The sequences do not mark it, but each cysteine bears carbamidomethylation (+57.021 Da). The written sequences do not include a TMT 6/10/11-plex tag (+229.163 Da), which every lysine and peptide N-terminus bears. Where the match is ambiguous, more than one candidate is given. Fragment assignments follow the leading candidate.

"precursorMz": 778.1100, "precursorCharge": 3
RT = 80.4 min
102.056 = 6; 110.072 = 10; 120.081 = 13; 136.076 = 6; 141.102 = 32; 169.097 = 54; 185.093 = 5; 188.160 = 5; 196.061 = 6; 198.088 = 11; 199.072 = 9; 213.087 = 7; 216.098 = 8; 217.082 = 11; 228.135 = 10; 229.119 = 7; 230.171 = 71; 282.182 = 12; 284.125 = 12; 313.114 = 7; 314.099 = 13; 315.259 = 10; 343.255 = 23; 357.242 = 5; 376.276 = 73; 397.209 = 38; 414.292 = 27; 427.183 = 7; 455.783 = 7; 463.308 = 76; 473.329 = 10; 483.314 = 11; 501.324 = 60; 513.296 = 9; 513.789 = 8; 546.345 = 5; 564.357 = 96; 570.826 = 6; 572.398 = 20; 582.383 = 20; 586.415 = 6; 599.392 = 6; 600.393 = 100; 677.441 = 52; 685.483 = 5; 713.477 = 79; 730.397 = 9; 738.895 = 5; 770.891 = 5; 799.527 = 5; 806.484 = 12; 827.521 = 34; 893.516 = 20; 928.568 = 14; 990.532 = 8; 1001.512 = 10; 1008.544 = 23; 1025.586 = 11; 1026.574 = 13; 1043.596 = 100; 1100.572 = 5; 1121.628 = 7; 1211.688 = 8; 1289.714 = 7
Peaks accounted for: 102.06 [imm. E], 141.10 [int(PA-CO)], 169.10 [int(PA)], 185.09 [int(DP-CO)], 198.09 [int(NT-H2O)], 199.07 [int(TD-H2O)], 213.09 [int(DP)], 216.10 [int(NT)], 217.08 [int(TD)], 228.14 [int(LN)], 229.12 [int(LD)], 230.17 [intact tag], 282.18 [int(PAL)], 284.13 [int(DPA)], 315.26 [a1], 343.26 [b1], 376.28 [y1], 397.21 [int(DPAL)], 414.29 [b2], 463.31 [y2], 473.33 [a3], 483.31 [b3-H2O], 501.32 [b3], 546.35 [y3-H2O], 564.36 [y3], 572.40 [a4], 582.38 [b4-H2O], 600.39 [b4], 677.44 [y4], 685.48 [a5], 713.48 [b5], 799.53 [a6], 806.48 [y5], 827.52 [b6], 893.52 [y6], 928.57 [b7], 990.53 [y7-H2O], 1008.54 [y7], 1025.59 [b8-H2O], 1026.57 [b8-NH3], 1043.60 [b8], 1121.63 [y8], 1211.69 [b10], 1289.71 [y10]
Interpretation: LASVLNTDPALDSELTSK, 0.99
Theoretical neutral mass: 2331.2939 Da; Explained intensity: 89%; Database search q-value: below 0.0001

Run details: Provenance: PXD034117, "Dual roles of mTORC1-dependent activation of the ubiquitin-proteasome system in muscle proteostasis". organism=Mus musculus. Sample details: material: skeletal muscle. Protein cleavage by trypsin. Instrument for these spectra: Q Exactive HF.